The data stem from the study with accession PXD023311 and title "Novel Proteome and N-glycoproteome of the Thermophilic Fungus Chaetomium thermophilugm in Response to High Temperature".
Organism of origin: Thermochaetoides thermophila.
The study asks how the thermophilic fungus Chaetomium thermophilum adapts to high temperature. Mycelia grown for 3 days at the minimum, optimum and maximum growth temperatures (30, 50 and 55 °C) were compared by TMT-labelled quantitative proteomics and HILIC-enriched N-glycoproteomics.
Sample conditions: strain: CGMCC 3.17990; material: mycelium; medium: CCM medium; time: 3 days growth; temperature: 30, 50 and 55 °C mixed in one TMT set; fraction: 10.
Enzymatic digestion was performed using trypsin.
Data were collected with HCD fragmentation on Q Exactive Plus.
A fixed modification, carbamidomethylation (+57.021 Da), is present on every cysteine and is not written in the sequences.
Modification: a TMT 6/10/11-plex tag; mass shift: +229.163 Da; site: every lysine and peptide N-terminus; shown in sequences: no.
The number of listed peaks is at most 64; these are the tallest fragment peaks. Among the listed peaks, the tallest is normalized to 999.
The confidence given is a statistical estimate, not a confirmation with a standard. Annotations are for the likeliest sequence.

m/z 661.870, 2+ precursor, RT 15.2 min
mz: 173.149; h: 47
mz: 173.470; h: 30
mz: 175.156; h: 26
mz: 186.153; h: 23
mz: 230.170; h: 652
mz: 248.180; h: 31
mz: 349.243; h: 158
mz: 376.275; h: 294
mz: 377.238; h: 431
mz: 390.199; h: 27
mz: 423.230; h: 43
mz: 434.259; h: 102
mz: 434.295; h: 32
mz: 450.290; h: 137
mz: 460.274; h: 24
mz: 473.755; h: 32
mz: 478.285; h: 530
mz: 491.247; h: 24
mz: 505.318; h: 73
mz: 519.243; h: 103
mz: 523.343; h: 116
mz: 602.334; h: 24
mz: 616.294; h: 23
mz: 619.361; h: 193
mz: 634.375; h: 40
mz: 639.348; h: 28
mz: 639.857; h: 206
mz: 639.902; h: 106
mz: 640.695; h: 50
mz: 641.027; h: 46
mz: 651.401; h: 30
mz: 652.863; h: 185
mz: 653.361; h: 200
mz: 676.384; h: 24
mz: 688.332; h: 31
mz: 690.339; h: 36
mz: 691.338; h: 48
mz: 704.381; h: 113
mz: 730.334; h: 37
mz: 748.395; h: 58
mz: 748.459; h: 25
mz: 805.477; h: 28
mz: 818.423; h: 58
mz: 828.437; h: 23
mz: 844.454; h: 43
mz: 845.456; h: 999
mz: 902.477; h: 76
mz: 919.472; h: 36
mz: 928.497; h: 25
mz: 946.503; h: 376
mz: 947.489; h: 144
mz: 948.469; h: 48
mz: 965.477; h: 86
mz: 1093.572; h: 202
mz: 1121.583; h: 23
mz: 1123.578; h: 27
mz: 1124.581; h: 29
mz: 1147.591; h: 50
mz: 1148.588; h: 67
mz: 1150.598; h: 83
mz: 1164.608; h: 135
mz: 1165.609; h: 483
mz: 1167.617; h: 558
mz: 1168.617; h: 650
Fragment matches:
376.275 y1 +K
505.318 y2 +E
619.361 y3 +N
748.395 y4 +E
845.456 y5 +P
423.230 y5++
946.503 y6 +T
473.755 y6++
377.238 b1 +F
478.285 b2 +T
704.381 b4 +PE
818.423 b5 +N
602.334 y3-NH3
928.497 y6-H2O
460.274 b2-H2O
349.243 a1
450.290 a2
676.384 a4
652.863 precursor-H2O++
653.361 precursor-NH3++
230.170 tag ion
Leading candidate: FTPENEK (0.99)
Molecular formula: C54[13C]8H97N11[15N]2O18; Bonds covered: 6 of 6; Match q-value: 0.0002; Observed mass: 1321.725 Da; Order taken from the database: none